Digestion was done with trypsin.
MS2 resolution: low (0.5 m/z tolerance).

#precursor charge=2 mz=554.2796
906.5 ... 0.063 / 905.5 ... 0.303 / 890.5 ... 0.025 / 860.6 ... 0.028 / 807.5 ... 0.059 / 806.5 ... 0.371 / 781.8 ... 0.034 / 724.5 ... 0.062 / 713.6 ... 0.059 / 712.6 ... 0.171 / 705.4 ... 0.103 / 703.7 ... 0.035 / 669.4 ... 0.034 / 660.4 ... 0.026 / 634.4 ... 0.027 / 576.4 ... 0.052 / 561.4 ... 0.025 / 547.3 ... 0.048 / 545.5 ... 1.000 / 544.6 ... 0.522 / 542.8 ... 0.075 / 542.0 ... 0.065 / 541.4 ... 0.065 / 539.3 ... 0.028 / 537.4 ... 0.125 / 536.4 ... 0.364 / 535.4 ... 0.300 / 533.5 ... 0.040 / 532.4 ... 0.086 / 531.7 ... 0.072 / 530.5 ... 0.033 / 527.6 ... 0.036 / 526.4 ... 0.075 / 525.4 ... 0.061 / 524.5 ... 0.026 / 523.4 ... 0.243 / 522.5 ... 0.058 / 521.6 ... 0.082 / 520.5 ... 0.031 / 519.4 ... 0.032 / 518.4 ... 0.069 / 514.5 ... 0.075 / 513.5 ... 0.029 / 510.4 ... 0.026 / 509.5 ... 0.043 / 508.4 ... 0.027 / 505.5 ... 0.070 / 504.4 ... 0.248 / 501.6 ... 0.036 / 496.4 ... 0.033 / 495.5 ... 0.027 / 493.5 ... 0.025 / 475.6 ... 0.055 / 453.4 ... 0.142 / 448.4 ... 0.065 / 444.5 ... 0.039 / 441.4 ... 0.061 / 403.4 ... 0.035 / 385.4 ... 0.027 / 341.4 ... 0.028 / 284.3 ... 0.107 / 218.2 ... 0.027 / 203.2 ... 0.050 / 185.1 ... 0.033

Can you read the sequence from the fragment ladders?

With a charge of 2+, the precursor at m/z 554.2796 amounts to 1106.545 Da as a neutral molecule.

In the y series, reading runs from the C-terminus and begins at water plus a proton (19.018):
y2 218.2: +199.2 = a gap that could be A + K/Q
y4 448.4: +230.2 = a gap that could be D + D, or E + T, or M + V
y5 576.4: +128.0 = K/Q
y6 705.4: +129.0 = E
y7 806.5: +101.1 = T
y8 905.5: +99.0 = V
Step from the last y ion to MH+: 202.1 = a gap that could be A + M, or D + S, or T + T

b fragments, read from the N-terminus, starting with one proton (1.007):
b2 203.2: +202.2 = a gap that could be A + M, or D + S, or T + T
b4 403.4: +200.2 = a gap that could be A + E, or L/I + S, or T + V
b5 532.4: +129.0 = E
b6 660.4: +128.0 = K/Q
b8 890.5: +230.1 = a gap that could be D + D, or E + T, or M + V
MH+ less water exceeds the last b ion by 199.0, corresponding to a gap that could be A + K/Q

These steps get as far as [202.2]VTE(K/Q)[230.1][199.2], leaving the gaps open.

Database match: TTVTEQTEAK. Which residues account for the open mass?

- TT: calculated 202.095, observed 202.2
- TE: calculated 230.090, observed 230.1
- AK: calculated 199.132, observed 199.2
Total: 1106.546 Da calculated, 1106.545 Da from the precursor.

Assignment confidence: high, 99%
Explained peaks: b2-H2O (185.1), b2 (203.2), y2 (218.2), b3-H2O (284.3), b4-H2O (385.4), b4 (403.4), y4 (448.4), y8 2+ (453.4), b5 (532.4), b5 13C (533.5), parent-H2O 2+ (545.5), y5 (576.4), b6 (660.4), y6 (705.4), y7 (806.5), y7 13C (807.5), b8 (890.5), y8 (905.5), y8 13C (906.5)